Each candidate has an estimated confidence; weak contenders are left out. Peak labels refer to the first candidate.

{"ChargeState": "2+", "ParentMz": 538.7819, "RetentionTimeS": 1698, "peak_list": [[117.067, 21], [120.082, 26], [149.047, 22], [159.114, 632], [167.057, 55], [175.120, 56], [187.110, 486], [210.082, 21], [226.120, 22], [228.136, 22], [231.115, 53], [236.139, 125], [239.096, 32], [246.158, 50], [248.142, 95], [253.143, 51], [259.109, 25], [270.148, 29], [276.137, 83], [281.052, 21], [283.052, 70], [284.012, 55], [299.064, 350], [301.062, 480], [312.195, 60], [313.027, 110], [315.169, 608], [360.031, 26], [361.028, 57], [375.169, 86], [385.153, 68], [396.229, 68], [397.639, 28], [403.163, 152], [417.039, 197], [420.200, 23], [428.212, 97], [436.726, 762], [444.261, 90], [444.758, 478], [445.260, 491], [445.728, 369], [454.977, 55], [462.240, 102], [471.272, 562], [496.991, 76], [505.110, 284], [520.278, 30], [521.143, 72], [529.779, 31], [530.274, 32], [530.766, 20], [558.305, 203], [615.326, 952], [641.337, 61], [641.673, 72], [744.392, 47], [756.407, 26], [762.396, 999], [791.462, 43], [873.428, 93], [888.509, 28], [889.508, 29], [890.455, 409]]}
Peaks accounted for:
120.082  imm F
159.114  a2
175.120  y1
187.110  b2
226.120  int PQ
228.136  int VQ
246.158  y2
248.142  int QF-CO
276.137  int QF
315.169  b3
436.726  y8-H2O++
445.728  y8++
462.240  b4
471.272  y4
529.779  precursor-H2O++
530.274  precursor-NH3++
558.305  y5
615.326  y6
744.392  y7-H2O
762.396  y7
873.428  y8-NH3
890.455  y8
Leading candidate: SVQFGSPQAR - 0.99
PTMs: none
Chemical formula: C46H73N15O15
Calculated mass: 1075.5411 Da
Intensity explained: 61%
Bonds covered: 7 of 9
Precursor neutral mass: 1075.549 Da
Residues the ladder does not order: S1-V2, P7-Q8

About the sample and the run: The biological material was derived from Homo sapiens. The data were collected using HCD fragmentation.